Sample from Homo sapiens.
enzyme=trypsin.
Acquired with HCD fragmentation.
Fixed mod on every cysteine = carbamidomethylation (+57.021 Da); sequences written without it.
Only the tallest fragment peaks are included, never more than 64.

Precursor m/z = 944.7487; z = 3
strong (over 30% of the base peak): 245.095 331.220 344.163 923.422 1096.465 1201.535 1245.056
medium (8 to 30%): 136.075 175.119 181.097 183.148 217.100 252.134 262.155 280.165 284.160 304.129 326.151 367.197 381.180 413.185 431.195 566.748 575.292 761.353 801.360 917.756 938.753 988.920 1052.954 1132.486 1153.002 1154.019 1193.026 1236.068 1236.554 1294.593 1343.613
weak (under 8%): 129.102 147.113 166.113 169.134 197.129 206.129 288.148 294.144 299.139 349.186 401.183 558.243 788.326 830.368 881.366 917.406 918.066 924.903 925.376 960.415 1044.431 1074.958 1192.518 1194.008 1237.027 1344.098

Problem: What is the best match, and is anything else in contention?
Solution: M(+15.99)PVSPISQGASWAQEDQQDADEDRR
Assignment confidence: 0.99
Other contenders: -

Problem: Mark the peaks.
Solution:
- 166.113: y2(2+)
- 169.134: int PV-28
- 175.119: y1
- 181.097: b2-64
- 197.129: int PV
- 217.100: a2
- 245.095: b2
- 280.165: b3-64
- 284.160: int PVS
- 288.148: y4(2+)
- 326.151: b3-18
- 331.220: y2
- 344.163: b3
- 367.197: b4-64
- 381.180: y6(2+)
- 413.185: b4-18
- 431.195: b4
- 558.243: y9-17(2+)
- 566.748: y9(2+)
- 575.292: y4
- 761.353: y6
- 788.326: y13(2+)
- 830.368: y22(3+)
- 881.366: y14(2+)
- 923.422: precursor-64(3+)
- 938.753: precursor-18(3+)
- 960.415: y16(2+)
- 988.920: y17(2+)
- 1044.431: y18-17(2+)
- 1052.954: y18(2+)
- 1096.465: y19(2+)
- 1132.486: y9
- 1153.002: y20(2+)
- 1192.518: y21-18(2+)
- 1193.026: y21-17(2+)
- 1201.535: y21(2+)
- 1245.056: y22(2+)
- 1294.593: y23(2+)